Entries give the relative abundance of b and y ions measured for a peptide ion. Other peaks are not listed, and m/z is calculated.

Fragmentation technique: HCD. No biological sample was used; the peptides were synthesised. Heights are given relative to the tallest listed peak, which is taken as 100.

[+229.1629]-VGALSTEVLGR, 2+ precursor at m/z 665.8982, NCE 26
175.119   27 (y1)
329.239   64 (b1)
386.260   10 (b2)
444.293   33 (y4)
457.297   20 (b3)
570.381   17 (b4)
674.383   10 (y6)
758.461   6 (b6)
761.415   23 (y7)
874.499   24 (y8)
887.504   58 (b7)
945.536   12 (y9)
986.572   32 (b8)
1002.558   100 (y10)
1099.656   18 (b9)
1156.677   25 (b10)

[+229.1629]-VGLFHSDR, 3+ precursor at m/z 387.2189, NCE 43
175.119   45 (y1)
257.622   8 (y4²⁺)
290.146   5 (y2)
329.239   30 (b1)
377.178   34 (y3)
386.260   100 (b2)
499.344   22 (b3)
514.237   10 (y4)
646.413   2 (b4)
661.305   2 (y5)

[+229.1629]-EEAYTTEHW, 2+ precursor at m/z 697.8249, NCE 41
205.097   3 (y1)
342.156   20 (y2)
359.213   23 (b1)
488.255   62 (b2)
559.292   100 (b3)
722.356   67 (b4)
823.404   39 (b5)
924.451   18 (b6)
1053.494   12 (b7)